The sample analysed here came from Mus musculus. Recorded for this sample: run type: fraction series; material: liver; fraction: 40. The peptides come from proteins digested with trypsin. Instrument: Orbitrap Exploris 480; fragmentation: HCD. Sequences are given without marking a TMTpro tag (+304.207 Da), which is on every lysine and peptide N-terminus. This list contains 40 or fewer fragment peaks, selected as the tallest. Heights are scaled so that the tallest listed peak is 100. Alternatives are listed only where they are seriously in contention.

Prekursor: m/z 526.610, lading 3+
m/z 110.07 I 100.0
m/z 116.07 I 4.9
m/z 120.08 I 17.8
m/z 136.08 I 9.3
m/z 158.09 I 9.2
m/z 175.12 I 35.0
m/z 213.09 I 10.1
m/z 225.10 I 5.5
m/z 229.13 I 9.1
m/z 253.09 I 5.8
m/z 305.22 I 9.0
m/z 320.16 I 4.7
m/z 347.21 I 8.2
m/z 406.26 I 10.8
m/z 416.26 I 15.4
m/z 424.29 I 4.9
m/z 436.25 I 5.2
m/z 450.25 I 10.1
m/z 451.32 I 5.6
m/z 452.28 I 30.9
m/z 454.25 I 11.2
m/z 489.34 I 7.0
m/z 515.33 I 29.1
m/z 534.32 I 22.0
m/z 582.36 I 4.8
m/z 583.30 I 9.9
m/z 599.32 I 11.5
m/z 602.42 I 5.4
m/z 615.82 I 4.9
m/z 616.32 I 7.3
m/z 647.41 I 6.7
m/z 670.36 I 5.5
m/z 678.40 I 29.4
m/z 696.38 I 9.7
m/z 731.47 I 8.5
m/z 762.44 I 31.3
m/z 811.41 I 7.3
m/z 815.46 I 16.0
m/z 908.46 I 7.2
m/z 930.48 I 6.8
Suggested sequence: FM(+15.99)APDIEAAHR, 0.99
Formula: C63[13C]7H109N17[15N]2O20S
Calculated monoisotopic mass: 1576.7993 Da
Explained intensity: 50%
Backbone bonds with an ion: 8 of 10
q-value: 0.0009
Species: Mus musculus
Observed mass: 1576.808 Da
Interpreted peaks:
m/z 110.07 I 100.0 id imm(H)
m/z 116.07 I 4.9 id ?
m/z 120.08 I 17.8 id imm(F)
m/z 136.08 I 9.3 id ?
m/z 158.09 I 9.2 id y1-NH3+
m/z 175.12 I 35.0 id y1+
m/z 213.09 I 10.1 id internal PD
m/z 225.10 I 5.5 id ?
m/z 229.13 I 9.1 id ?
m/z 253.09 I 5.8 id ?
m/z 305.22 I 9.0 id whole tag
m/z 320.16 I 4.7 id ?
m/z 347.21 I 8.2 id ?
m/z 406.26 I 10.8 id ?
m/z 416.26 I 15.4 id ?
m/z 424.29 I 4.9 id a1+
m/z 436.25 I 5.2 id ?
m/z 450.25 I 10.1 id ?
m/z 451.32 I 5.6 id ?
m/z 452.28 I 30.9 id b1+
m/z 454.25 I 11.2 id y4+
m/z 489.34 I 7.0 id ?
m/z 515.33 I 29.1 id ?
m/z 534.32 I 22.0 id ?
m/z 582.36 I 4.8 id ?
m/z 583.30 I 9.9 id y5+
m/z 599.32 I 11.5 id b2+
m/z 602.42 I 5.4 id ?
m/z 615.82 I 4.9 id ?
m/z 616.32 I 7.3 id ?
m/z 647.41 I 6.7 id ?
m/z 670.36 I 5.5 id b3+
m/z 678.40 I 29.4 id ?
m/z 696.38 I 9.7 id y6+
m/z 731.47 I 8.5 id ?
m/z 762.44 I 31.3 id ?
m/z 811.41 I 7.3 id y7+
m/z 815.46 I 16.0 id ?
m/z 908.46 I 7.2 id y8+
m/z 930.48 I 6.8 id ?